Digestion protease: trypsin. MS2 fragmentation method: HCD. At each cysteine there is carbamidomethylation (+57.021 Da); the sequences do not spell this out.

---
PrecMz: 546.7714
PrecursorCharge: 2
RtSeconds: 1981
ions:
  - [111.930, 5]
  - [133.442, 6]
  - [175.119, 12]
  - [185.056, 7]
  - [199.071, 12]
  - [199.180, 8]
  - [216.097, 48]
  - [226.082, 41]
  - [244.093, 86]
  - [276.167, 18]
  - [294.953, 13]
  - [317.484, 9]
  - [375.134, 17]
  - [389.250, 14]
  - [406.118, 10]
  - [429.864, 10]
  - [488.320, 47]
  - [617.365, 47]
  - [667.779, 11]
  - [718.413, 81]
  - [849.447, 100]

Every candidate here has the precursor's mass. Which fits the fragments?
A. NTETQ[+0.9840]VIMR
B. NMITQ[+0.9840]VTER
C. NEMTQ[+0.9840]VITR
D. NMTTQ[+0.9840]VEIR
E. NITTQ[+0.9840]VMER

NEMTQ[+0.9840]VITR, choice C. Counting the matched b and y ions gives 2 for A, 1 for B, 9 for C, 1 for D and 1 for E.

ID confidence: 99%
What each peak is: y1 = 175.119 | a2 = 216.097 | b2-H2O = 226.082 | b2 = 244.093 | y2 = 276.167 | b3 = 375.134 | y3 = 389.250 | y4 = 488.320 | y5 = 617.365 | y6 = 718.413 | y7 = 849.447